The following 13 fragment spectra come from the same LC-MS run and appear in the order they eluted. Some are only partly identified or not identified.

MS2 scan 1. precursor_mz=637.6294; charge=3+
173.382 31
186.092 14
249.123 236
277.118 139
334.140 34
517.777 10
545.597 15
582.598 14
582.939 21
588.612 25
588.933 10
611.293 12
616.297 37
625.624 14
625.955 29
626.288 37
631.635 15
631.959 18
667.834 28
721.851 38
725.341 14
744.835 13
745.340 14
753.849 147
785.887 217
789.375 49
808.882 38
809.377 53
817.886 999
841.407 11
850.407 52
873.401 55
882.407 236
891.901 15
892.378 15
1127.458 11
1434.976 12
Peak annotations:
667.834: y10++
725.341: y11++ +D
753.849: y12++ +G
789.375: y13++ +A
817.886: y14++ +G
882.407: y15++ +E
277.118: b2+ +FE
334.140: b3+ +G
616.297: y5-NH3+
721.851: y12-CH4SO++
745.340: y12-NH3++
785.887: y14-CH4SO++
808.882: y14-H2O++
809.377: y14-NH3++
850.407: y15-CH4SO++
873.401: y15-H2O++
249.123: a2+
631.959: precursor-NH3+++
Putative peptide: FEGAGDEEMRRPLM[+15.9949]EK, 0.70; else FEGAGDEEM[+15.9949]RRPLMEK, 0.20
Neutral mass: 1909.866 Da

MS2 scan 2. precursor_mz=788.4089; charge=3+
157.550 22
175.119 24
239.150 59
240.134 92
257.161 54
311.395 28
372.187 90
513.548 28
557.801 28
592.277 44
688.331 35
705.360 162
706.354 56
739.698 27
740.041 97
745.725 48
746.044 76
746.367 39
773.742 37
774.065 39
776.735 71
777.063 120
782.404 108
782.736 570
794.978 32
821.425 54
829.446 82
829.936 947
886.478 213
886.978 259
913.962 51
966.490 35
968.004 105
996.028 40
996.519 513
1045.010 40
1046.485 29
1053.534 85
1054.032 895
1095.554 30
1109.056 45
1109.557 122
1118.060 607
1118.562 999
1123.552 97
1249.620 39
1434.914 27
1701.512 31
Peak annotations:
175.119: y1+ +R
966.490: y8+
1095.554: y9+ +Q[+0.9840]
1249.620: y11+ +PG
829.936: y15++
886.478: y16++ +I
968.004: y17++ +Y
996.519: y18++ +G
1054.032: y19++ +N[+0.9840]
1118.060: y20++ +Q
257.161: b2+ +KQ
372.187: b3+ +N[+0.9840]
592.277: b5+ +GY
705.360: b6+ +I
557.801: b10++
821.425: y15-NH3++
1109.056: y20-H2O++
1109.557: y20-NH3++
239.150: b2-H2O+
240.134: b2-NH3+
688.331: b6-NH3+
782.404: precursor-H2O+++
782.736: precursor-NH3+++
886.978: y16++ iso1
1118.562: y20++ iso1
Putative peptide: KQN[+0.9840]GYIPGVRPGQ[+0.9840]ATQQYLSR, 0.70; else KQN[+0.9840]GYIPGVRPGQATQ[+0.9840]QYLSR, 0.15; else KQN[+0.9840]GYIPGVRPGQATQQ[+0.9840]YLSR, 0.15
Neutral mass: 2362.205 Da

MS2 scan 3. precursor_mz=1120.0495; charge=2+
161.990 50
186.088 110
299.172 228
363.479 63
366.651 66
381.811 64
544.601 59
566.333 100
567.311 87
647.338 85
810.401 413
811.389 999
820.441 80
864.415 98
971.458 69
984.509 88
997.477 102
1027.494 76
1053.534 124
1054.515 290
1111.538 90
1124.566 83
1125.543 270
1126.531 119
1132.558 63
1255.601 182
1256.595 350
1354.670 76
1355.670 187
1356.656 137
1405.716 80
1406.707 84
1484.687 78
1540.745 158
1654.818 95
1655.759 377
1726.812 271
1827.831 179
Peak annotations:
811.389: y7+
997.477: y9+ +SV
1054.515: y10+ +G
1125.543: y11+ +A
1256.595: y12+ +M
1355.670: y13+ +V
1540.745: y15+ +GQ
1655.759: y16+ +N[+0.9840]
1726.812: y17+ +A
1827.831: y18+ +T
1027.494: y20++ +IL
186.088: b2+ +GQ
299.172: b3+ +I
566.333: b6-H2O+
567.311: b6-NH3+
1111.538: precursor-NH3++
Putative peptide: GQILTAN[+0.9840]GQVMAGSVPSTSQ[+0.9840]YK, 0.60; else GQILTAN[+0.9840]GQ[+0.9840]VMAGSVPSTSQYK, 0.35
Neutral mass: 2238.084 Da

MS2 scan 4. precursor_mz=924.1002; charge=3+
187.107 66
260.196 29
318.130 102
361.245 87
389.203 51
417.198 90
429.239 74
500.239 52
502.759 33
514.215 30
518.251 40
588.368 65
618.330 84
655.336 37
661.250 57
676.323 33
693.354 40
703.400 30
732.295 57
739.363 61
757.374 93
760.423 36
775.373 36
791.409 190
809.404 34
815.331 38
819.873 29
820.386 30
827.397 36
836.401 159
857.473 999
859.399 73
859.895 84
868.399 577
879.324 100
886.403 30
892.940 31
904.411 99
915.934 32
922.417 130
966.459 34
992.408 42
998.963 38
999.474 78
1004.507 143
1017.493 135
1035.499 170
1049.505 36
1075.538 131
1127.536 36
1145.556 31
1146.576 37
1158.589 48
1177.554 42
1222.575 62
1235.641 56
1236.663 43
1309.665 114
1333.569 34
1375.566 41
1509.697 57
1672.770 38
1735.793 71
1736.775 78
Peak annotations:
260.196: y2+ +IK
361.245: y3+ +T
588.368: y5+ +NI
703.400: y6+ +D
760.423: y7+ +G
857.473: y8+ +P
429.239: y8++
1222.575: y11+ +M[+31.9898]AM
676.323: y12++ +E
1509.697: y14+ +GT
819.873: y15++ +E
1735.793: y16+ +P
868.399: y16++
1177.554: y22++
318.130: b3+ +TTD
417.198: b4+ +V
518.251: b5+ +T
775.373: b8+ +GSI
922.417: b9+ +M[+15.9949]
1035.499: b10+ +L
859.399: y16-H2O++
859.895: y16-NH3++
915.934: y17-H2O++
1145.556: y22-CH4SO++
500.239: b5-H2O+
757.374: b8-H2O+
904.411: b9-H2O+
1017.493: b10-H2O+
389.203: a4+
514.215: PEGTE internal
Putative peptide: TTDVTGSIM[+15.9949]LPEGTEM[+31.9898]AMPGDNITIK, 0.45; else TTDVTGSIM[+15.9949]LPEGTEMAM[+31.9898]PGDNITIK, 0.40
Neutral mass: 2769.279 Da

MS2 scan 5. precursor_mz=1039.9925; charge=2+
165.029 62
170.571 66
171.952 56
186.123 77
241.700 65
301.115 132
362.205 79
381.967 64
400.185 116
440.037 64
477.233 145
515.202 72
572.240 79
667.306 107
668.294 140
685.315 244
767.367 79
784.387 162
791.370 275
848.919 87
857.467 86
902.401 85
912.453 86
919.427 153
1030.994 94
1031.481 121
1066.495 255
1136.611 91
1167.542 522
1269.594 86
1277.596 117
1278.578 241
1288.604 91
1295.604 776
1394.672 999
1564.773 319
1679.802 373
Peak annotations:
362.205: y4+
477.233: y5+ +N[+0.9840]
791.370: y7+ +WQ
919.427: y8+ +Q
1066.495: y9+ +F
1167.542: y10+ +T
1295.604: y11+ +Q
1394.672: y12+ +V
1564.773: y14+ +GI
1679.802: y15+ +D
301.115: b3+ +GEN
400.185: b4+ +V
515.202: b5+ +D
572.240: b6+ +G
685.315: b7+ +I
784.387: b8+ +V
912.453: b9+ +Q
1288.604: b12+ +TFQ
902.401: y8-NH3+
1277.596: y11-H2O+
1278.578: y11-NH3+
667.306: b7-H2O+
668.294: b7-NH3+
767.367: b8-NH3+
1030.994: precursor-H2O++
1031.481: precursor-NH3++
Putative peptide: GENVDGIVQTFQWQN[+0.9840]GGTK, 0.98
Neutral mass: 2077.970 Da

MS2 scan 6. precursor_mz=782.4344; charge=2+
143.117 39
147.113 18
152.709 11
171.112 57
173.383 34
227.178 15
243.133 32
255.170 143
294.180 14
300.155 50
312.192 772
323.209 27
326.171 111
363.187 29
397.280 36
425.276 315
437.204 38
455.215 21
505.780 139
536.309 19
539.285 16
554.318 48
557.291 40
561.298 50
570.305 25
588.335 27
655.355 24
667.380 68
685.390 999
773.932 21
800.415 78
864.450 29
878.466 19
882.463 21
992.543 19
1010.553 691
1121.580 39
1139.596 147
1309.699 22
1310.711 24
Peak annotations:
147.113: y1+ +K
363.187: y3+ +SE
588.335: y5+ +PK
685.390: y6+ +P
800.415: y7+ +D
1010.553: y9+ +PI
505.780: y9++
1139.596: y10+ +E
570.305: y10++
1309.699: y12+ +GL
655.355: y12++
255.170: b2+ +[+27.9949]-LL
312.192: b3+ +G
425.276: b4+ +L
554.318: b5+ +E
667.380: y6-H2O+
992.543: y9-H2O+
1121.580: y10-H2O+
561.298: y10-H2O++
294.180: b3-H2O+
536.309: b5-H2O+
227.178: a2+
397.280: a4+
143.117: LG-CO internal
171.112: LG internal
243.133: LE internal
300.155: GLE internal
323.209: PPK internal
326.171: PID internal
455.215: EPID internal
539.285: PPKSE internal
1310.711: y12+ iso1
Putative peptide: [+27.9949]-LLGLEPIDPPKSEK, 0.85
Neutral mass: 1562.854 Da

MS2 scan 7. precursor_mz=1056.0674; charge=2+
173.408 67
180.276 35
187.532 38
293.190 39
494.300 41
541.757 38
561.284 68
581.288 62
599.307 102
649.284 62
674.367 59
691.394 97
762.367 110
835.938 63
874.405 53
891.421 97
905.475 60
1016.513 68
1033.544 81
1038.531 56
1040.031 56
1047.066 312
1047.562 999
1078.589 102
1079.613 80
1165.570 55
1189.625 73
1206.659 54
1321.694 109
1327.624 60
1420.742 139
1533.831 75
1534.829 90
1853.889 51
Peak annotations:
494.300: y4+
1078.589: y9+
1206.659: y10+ +Q
1321.694: y11+ +D
1420.742: y12+ +V
1533.831: y13+ +L
835.938: y14++ +H
691.394: b6+
905.475: b8+ +VD
1033.544: b9+ +Q
1189.625: y10-NH3+
561.284: b5-NH3+
674.367: b6-NH3+
1016.513: b9-NH3+
1047.066: precursor-H2O++
1047.562: precursor-NH3++
1534.829: y13+ iso1
Putative peptide: QALQHLVDQPAW[+15.9949]ITSFLK, 0.35; else QALQHLVDQP[+15.9949]AWITSFLK, 0.05
Neutral mass: 2110.120 Da

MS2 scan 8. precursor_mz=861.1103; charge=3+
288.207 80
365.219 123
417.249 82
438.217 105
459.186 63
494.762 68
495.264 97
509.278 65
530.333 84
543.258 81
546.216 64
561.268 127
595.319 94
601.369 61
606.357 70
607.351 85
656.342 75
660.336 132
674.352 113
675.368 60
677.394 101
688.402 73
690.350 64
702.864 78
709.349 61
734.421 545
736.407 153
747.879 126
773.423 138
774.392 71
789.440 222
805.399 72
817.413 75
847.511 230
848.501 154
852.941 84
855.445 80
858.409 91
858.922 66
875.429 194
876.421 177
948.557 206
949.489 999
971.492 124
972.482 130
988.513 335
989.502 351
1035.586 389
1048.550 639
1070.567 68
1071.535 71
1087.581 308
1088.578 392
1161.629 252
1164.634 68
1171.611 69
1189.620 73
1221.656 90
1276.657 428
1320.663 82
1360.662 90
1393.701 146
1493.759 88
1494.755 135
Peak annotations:
365.219: y3+ +AFK
606.357: y5+ +LQ
677.394: y6+ +A
734.421: y7+ +G
847.511: y8+ +L
948.557: y9+ +T
1035.586: y10+ +S
1164.634: y11+ +Q[+0.9840]
1221.656: y12+ +G
1393.701: y14+ +GD
1494.755: y15+ +T
747.879: y15++
690.350: b6+
875.429: b8+ +NA
988.513: b9+ +I
1087.581: b10+ +V
1360.662: b13+ +TGD
660.336: y13-NH3++
459.186: b4-NH3+
858.409: b8-NH3+
971.492: b9-NH3+
1070.567: b10-NH3+
1171.611: b11-NH3+
855.445: precursor-NH3+++
1088.578: b10+ iso1
Putative peptide: YPNTTINAIVTGDGQ[+0.9840]STLGALQAFK, 0.99
Neutral mass: 2580.309 Da

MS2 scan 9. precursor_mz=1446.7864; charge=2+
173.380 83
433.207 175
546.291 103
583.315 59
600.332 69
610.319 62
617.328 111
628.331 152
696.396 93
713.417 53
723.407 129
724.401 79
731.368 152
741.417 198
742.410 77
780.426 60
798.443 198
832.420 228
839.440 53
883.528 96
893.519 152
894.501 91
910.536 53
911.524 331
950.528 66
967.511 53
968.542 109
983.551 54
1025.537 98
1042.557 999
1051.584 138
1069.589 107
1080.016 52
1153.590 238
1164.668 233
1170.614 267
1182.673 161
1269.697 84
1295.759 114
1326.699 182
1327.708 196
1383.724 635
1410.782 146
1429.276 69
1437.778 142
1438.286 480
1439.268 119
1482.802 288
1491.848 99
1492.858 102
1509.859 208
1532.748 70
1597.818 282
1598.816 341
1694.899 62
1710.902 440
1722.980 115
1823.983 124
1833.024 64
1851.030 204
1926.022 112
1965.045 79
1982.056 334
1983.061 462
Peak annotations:
433.207: y4+
546.291: y5+ +L
617.328: y6+ +A
731.368: y7+ +N
832.420: y8+ +T
1042.557: y10+ +PL
1170.614: y11+ +Q
1269.697: y12+ +V
1326.699: y13+ +G
1383.724: y14+ +G
1482.802: y15+ +V
1597.818: y16+ +D
1710.902: y17+ +L
1823.983: y18+ +I
1982.056: y20+ +GT
628.331: b6+
741.417: b7+ +L
798.443: b8+ +G
911.524: b9+ +L
968.542: b10+ +G
1069.589: b11+ +T
1182.673: b12+ +I
1295.759: b13+ +L
1410.782: b14+ +D
1509.859: b15+ +V
1722.980: b18+ +GGV
1851.030: b19+ +Q
1025.537: y10-NH3+
1153.590: y11-NH3+
1965.045: y20-NH3+
610.319: b6-H2O+
723.407: b7-H2O+
724.401: b7-NH3+
780.426: b8-H2O+
893.519: b9-H2O+
894.501: b9-NH3+
950.528: b10-H2O+
1051.584: b11-H2O+
1164.668: b12-H2O+
1491.848: b15-H2O+
1833.024: b19-H2O+
600.332: a6+
713.417: a7+
883.528: a9+
1437.778: precursor-H2O++
1438.286: precursor-NH3++
1327.708: y13+ iso1
1492.858: b15-H2O+ iso1
1598.816: y16+ iso1
1983.061: y20+ iso1
Putative peptide: LGQ[+0.9840]SQLLGLGTILDVGGVQPLTNALNDGK, 0.50; else LGQSQ[+0.9840]LLGLGTILDVGGVQPLTNALNDGK, 0.45
Neutral mass: 2891.558 Da

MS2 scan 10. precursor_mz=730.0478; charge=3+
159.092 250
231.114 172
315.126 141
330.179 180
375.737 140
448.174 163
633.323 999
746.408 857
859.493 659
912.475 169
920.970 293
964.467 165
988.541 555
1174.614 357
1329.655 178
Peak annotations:
633.323: y5+
746.408: y6+ +L
859.493: y7+ +I
988.541: y8+ +E
1174.614: y9+ +W
1329.655: b12+
912.475: y16-NH3++
231.114: b2-H2O+
330.179: b3-H2O+
159.092: immonium W
Putative peptide: FTVPVGVDQAWEILTDLER, 0.90
Neutral mass: 2187.122 Da

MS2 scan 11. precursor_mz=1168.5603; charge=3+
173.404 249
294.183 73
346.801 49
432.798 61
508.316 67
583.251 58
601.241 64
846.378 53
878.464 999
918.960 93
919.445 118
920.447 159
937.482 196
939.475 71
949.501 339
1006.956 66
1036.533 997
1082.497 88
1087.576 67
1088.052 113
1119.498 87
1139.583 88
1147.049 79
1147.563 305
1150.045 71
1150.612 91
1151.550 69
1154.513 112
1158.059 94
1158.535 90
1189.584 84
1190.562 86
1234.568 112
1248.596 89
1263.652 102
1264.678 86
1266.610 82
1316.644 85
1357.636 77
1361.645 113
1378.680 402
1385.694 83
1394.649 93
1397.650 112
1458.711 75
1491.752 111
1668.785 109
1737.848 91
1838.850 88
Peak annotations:
294.183: y2+ +FK
508.316: y4+ +TL
878.464: y8+
949.501: y9+ +A
1036.533: y10+ +S
1263.652: y12+ +NL
1378.680: y13+ +D
1491.752: y14+ +I
1737.848: y16+ +N[+0.9840]M
918.960: y17++ +V
583.251: b5+
1082.497: b10+
1266.610: b12+ +AL
1394.649: b13+ +Q
1361.645: y13-NH3+
1248.596: b12-H2O+
Putative peptide: YFSNANSLNAALQSGQ[+0.9840]VN[+0.9840]MIDNLSAPSDATLFK, 0.40; else YFSNANSLNAALQ[+0.9840]SGQVN[+0.9840]MIDNLSAPSDATLFK, 0.25; else YFSNANSLNAALQ[+0.9840]SGQ[+0.9840]VNMIDNLSAPSDATLFK, 0.05
Neutral mass: 3502.659 Da

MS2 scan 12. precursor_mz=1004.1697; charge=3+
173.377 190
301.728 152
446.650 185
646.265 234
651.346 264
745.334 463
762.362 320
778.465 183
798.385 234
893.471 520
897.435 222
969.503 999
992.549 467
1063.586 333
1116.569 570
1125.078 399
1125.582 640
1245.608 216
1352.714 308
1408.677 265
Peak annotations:
893.471: y8+
992.549: y9+ +V
1063.586: y10+ +A
1352.714: y13+ +STT
1125.078: y22++
762.362: b7+
1116.569: y22-NH3++
646.265: b6-NH3+
745.334: b7-NH3+
1125.582: y22++ iso1
Putative peptide: ANWGAYVPGAFPDNVVSTTAVN[+0.9840]ANTVVFK, 0.30; else ANWGAYVPGAFPDNVVSTTAVNAN[+0.9840]TVVFK, 0.25
Neutral mass: 3009.487 Da

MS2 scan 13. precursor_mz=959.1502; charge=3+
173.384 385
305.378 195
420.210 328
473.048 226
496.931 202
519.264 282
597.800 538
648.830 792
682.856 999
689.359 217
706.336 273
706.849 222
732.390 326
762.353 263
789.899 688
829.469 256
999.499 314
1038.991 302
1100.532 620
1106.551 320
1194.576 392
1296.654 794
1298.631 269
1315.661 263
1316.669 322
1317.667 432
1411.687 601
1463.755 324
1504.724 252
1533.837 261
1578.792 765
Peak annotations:
420.210: y4+
999.499: y9+
1100.532: y10+ +T
1296.654: y12+ +PV
648.830: y12++
1411.687: y13+ +D
706.336: y13++
689.359: b6+
1194.576: b11+
597.800: b11++
682.856: b13++ +LG
1463.755: b14+ +V
732.390: b14++
1578.792: b15+ +D
789.899: b15++
Putative peptide: VTHTLHVDSFGLGVDPVTGM[+15.9949]LYVTN[+0.9840]GK at M+1, 0.45
Neutral mass: 2874.429 Da (M+1 peak)

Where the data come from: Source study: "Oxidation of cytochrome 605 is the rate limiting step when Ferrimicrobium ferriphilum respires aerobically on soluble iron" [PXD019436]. The sample is from Ferrimicrobium acidiphilum DSM 19497. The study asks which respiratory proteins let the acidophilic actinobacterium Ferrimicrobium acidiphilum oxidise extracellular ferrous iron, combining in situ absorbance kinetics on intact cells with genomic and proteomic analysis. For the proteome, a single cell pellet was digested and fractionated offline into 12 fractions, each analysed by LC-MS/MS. Digestion enzyme: trypsin. Instrument = Orbitrap Fusion; fragmentation = HCD.